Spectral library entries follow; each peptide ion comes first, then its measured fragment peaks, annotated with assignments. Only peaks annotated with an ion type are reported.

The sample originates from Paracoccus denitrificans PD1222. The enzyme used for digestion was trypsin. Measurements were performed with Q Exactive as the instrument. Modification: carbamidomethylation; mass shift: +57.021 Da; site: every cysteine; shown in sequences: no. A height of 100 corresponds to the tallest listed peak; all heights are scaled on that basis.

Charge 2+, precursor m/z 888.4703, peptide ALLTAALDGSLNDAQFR
* (1122.519,100) y10+
* (1235.604,54) y11+
* (1007.491,39) y9+
* (1306.641,37) y12+
* (185.129,31) b2+
* (521.284,22) y4+
* (1377.681,20) y13+
* (523.325,19) b6-H2O+
* (541.337,17) b6+
* (950.469,17) y8+
* (357.215,15) internal-LTAA
* (157.134,15) a2+
* (452.288,15) b5-H2O+
* (244.129,15) internal-TAA
* (298.212,13) b3+
* (470.300,12) b5+
* (215.139,11) internal-LT
* (399.259,11) b4+
* (1478.710,11) y14+
* (175.120,11) y1+
* (381.251,10) b4-H2O+
* (1105.491,9) y10-NH3+
* (750.355,8) y6+
* (863.445,7) y7+
* (256.166,7) internal-AAL
* (268.166,7) internal-LTA-H2O
* (173.093,7) internal-TA
* (322.187,6) y2+
* (315.166,6) internal-SLN
* (636.310,6) y5+
* (1104.520,5) y10-H2O+
* (1217.592,3) y11-H2O+
* (618.306,3) y11++
* (297.156,3) internal-SLN-H2O
* (226.119,3) internal-TAA-H2O
* (286.176,3) internal-LTA
* (450.246,2) y3+
* (197.129,2) internal-LT-H2O
* (1460.724,2) y14-H2O+
Probability correct: 99%